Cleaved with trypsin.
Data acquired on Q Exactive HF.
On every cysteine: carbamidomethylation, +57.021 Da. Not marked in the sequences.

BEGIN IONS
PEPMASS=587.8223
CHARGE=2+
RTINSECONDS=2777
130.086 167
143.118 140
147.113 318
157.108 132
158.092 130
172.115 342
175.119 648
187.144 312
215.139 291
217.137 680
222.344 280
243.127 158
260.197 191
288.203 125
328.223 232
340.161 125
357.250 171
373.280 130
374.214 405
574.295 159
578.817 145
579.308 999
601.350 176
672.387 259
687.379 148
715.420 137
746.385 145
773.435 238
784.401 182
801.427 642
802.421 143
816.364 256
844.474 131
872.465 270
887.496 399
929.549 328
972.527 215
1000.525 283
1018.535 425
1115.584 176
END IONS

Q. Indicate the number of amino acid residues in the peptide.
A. Peptide length = 10 residues.

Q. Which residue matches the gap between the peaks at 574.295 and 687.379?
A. Subtraction gives 113.084, which matches the residue mass of leucine or isoleucine (L/I) (113.084).

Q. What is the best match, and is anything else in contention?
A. RMSLLAEAQR (0.99)

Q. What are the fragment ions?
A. [(157.11, "y1-18"), (158.09, "y1-17"), (175.12, "y1"), (374.21, "y3"), (574.30, "y5"), (578.82, "precursor-18(2+)"), (579.31, "precursor-17(2+)"), (601.35, "b5"), (672.39, "b6"), (687.38, "y6"), (773.44, "a7"), (784.40, "b7-17"), (801.43, "b7"), (844.47, "a8"), (872.47, "b8"), (887.50, "y8"), (972.53, "a9"), (1000.53, "b9"), (1018.54, "y9")]